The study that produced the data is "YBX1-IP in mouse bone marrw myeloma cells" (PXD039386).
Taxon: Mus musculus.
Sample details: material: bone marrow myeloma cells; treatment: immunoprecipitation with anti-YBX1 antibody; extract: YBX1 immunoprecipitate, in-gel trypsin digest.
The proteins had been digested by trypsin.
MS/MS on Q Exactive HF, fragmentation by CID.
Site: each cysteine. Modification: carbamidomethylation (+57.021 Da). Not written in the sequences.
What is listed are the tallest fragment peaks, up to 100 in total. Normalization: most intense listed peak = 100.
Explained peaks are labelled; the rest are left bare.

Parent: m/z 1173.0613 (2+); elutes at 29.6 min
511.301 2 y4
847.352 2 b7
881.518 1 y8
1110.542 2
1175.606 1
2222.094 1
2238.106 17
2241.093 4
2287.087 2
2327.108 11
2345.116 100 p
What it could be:
1. [Carbamyl]-VEDM[Oxidation]AELTCLNEASVLHNLK (unlikely, 35%)
Neutral mass: 2344.108 Da